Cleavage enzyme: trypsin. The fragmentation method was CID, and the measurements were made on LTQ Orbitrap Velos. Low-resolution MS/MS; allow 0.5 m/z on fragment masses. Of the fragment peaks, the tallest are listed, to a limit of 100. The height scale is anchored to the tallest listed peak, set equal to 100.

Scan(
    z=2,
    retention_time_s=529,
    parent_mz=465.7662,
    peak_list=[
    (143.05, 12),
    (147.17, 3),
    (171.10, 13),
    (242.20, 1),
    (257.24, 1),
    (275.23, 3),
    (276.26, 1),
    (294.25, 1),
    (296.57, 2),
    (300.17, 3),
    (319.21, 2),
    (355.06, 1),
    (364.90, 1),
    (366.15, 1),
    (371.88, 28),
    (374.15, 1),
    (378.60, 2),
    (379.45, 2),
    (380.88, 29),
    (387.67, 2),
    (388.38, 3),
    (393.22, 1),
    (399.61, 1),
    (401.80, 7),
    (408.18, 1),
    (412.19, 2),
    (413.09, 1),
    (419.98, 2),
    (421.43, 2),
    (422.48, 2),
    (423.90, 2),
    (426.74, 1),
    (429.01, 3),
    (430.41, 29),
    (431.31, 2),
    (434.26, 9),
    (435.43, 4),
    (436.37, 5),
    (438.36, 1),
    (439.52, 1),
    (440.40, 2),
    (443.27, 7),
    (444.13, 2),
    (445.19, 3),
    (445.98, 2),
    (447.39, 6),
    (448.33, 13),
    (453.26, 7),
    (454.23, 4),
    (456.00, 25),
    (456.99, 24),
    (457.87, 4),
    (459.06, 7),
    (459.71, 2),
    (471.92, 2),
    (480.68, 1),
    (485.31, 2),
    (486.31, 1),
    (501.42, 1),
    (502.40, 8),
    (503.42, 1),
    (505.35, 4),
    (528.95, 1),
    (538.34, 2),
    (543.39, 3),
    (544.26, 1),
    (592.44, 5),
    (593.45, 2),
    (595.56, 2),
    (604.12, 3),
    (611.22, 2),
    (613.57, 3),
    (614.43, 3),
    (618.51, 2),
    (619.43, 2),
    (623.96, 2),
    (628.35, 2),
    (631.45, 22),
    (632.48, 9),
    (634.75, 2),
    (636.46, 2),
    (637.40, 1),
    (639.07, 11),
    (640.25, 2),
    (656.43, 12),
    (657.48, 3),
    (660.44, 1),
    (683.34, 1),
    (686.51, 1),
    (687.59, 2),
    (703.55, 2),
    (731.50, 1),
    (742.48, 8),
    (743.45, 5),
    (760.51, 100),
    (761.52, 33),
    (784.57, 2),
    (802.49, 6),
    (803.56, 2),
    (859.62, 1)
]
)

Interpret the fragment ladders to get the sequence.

Converting the precursor at m/z 465.7662 (2+) to neutral mass gives 929.518 Da.

y ions, from the C-terminus, starting at water plus a proton (19.018):
y1 147.17: +128.15 = K/Q
y2 275.23: +128.06 = K/Q
y3 388.38: +113.15 = L/I
y4 502.40: +114.02 = N
y5 631.45: +129.05 = E
y6 760.51: +129.06 = E
How far from the last y ion to MH+? 170.02 = a gap, perhaps A + V, or G + L/I

b series from the N-terminal end, starting value H+ (1.007):
b2 171.10: +170.09 = a gap, perhaps A + V, or G + L/I
b3 300.17: +129.07 = E
b5 543.39: +243.22 = a gap, perhaps D + K/Q, or E + N, or G + W, or R + S
b6 656.43: +113.04 = L/I
From the last b ion to the whole peptide (MH+, less water): 256.08 = tentatively K/Q + K/Q

What the steps support is {170.09}EENL(K/Q)(K/Q); they leave the rest open. Each L may be isoleucine.

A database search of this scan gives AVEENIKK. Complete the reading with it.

170.09 = AV (calculated 170.106)
The peptide's calculated mass is 929.518 Da.

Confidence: 0.99
Ions assigned: 760.51 -> y6, 761.52 -> y6 isotope, 430.41 -> y7^2+, 380.88 -> y6^2+, 371.88 -> y6-18^2+, 631.45 -> y5, 171.10 -> b2, 143.05 -> a2, 656.43 -> b6, 632.48 -> y5 isotope, 502.40 -> y4, 742.48 -> y6-18, 275.23 -> y2, 147.17 -> y1, 657.48 -> b6 isotope, 300.17 -> b3, 543.39 -> b5, 388.38 -> y3, 614.43 -> y5-17, 485.31 -> y4-17, 503.42 -> y4 isotope, 544.26 -> b5 isotope